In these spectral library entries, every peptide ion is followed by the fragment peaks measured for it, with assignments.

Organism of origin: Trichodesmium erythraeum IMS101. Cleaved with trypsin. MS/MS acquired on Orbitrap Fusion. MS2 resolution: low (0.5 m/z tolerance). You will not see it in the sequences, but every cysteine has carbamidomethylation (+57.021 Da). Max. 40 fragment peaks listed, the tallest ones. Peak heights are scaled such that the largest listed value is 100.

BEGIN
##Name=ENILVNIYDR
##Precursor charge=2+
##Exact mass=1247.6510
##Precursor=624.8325
Mass           Abundance (%)  assignment
============================================
779.4          100            y6
680.3          79             y5
892.5          65             y7
893.5          65
780.4          62             y6+i
244.1          43             b2
681.3          42             y5+i
226.1          40             b2-H2O
175.2          40             y1
339.1          30             b3-H2O
199.1          30
453.1          29             y3 or b4-NH3
357.1          25             b3
227.2          23
702.3          23
894.5          23
630.6          22
311.1          21
136.1          21             immonium Y
1006.5         20
567.3          19
200.1          18
745.4          17
340.2          17
454.2          17
129.2          16
566.3          16             y4
245.1          16
294.1          15
130.1          15
550.2          15
663.3          15             y5-NH3
473.2          14
441.2          14
790.4          14
228.1          14
781.4          14
436.2          14             y3-NH3
507.2          13
1005.5         13             y8
END
Match probability: 99%

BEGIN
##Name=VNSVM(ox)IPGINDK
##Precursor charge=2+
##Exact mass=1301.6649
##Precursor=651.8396
Mass           Abundance (%)  assignment
============================================
643.3          100            y6
727.4          53
316.1          35
791.4          30
169.2          30
728.4          24
644.3          24             y6+i
376.2          17             y3
923.5          16
831.5          16
283.1          15             b3-H2O
187.1          14
175.1          14
987.5          14
497.2          13
587.9          13
756.4          13             y7
355.2          12
389.2          12
284.1          12
129.1          12             y1-H2O
301.2          11             b3
382.2          11             b4-H2O
484.2          11
792.4          11
571.3          11
502.3          11
185.2          11
903.4          10             y8
147.0          10             y1
626.3          10             y6-NH3
839.5          10
635.4          10
157.1          10
173.1          10
751.3          10
625.3          9              y6-H2O
832.4          9
214.1          9              b2
816.4          9
END
Match probability: 99%

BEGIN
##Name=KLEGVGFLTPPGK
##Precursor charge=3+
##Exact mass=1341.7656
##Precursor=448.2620
Mass           Abundance (%)  assignment
============================================
398.2          100            y4
301.2          43             y3
731.4          31             b7
499.3          29             y5
584.3          26             b6
399.2          25             y4+i
732.4          19             b7+i
270.2          14
199.2          12
428.2          12             b4
500.2          10             y5+i
585.3          10             b6+i
171.1          9
204.1          9              y2
343.1          9
129.2          8
594.4          8              y6-H2O
556.3          7
481.2          7              y5-H2O
302.2          7
566.3          7              b6-H2O
380.2          7
400.2          7
200.2          7
703.4          7
147.1          7              y1
527.3          6              b5
713.3          6              b7-H2O
215.2          6
455.3          6
567.4          6
199.7          6              y4²⁺
844.5          5              b8
509.2          5              b5-H2O
177.1          5
325.1          5
595.3          5
429.2          5
187.2          5              y2-NH3
294.1          5
END
Match probability: 99%

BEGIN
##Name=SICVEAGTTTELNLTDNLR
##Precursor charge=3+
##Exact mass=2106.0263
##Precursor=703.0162
Mass           Abundance (%)  assignment
============================================
618.3          100            y5
845.4          96             y7
846.4          86
731.4          78             y6
586.3          77
173.2          73             a2
962.4          67
733.3          58
958.5          57             y8
517.2          45             y4
240.1          45
1045.5         42
847.5          42
175.1          42             y1
728.3          41
245.0          39
728.8          39
136.1          39
587.3          38
246.1          37
1046.5         34
358.1          34
854.4          33
828.4          32
619.2          32             y5+i
159.1          30
201.2          30             b2
734.3          28
717.4          28             b7
217.1          28
563.2          28
975.5          28
685.4          27
185.1          27
302.2          27
343.2          27             b3-H2O
1087.5         27             y9
313.1          27
260.1          26
628.3          26
END
Match probability: 99%